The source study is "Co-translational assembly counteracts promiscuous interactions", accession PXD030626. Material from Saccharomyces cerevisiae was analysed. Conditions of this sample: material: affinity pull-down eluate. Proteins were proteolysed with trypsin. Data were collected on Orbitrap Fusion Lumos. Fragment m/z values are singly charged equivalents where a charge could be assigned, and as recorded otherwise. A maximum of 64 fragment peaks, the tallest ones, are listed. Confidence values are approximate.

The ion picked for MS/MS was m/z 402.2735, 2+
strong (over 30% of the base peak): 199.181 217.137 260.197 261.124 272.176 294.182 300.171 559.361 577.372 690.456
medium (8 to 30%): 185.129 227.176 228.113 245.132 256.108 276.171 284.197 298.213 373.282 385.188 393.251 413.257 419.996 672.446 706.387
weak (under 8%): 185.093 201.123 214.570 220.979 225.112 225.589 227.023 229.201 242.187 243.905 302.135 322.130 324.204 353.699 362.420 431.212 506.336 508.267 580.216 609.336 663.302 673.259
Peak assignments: [(294.182, "y2 +FK"), (393.251, "y3 +V"), (506.336, "y4 +L"), (577.372, "y5 +A"), (690.456, "y6 +L"), (227.176, "b2 +LL"), (298.213, "b3 +A"), (276.171, "y2-H2O"), (199.181, "a2"), (284.197, "internal ALV")]
Putative IDs:
1. LLALVFK | 95%
2. IIAIVFK | 5%
Mass alone cannot separate the I and L versions.
Modified residues: none
Elemental formula: C41H70N8O8
Calculated mass: 802.5317 Da
Backbone bonds with an ion: 5 of 6
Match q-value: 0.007
Residues whose order the peaks leave open: F6-K7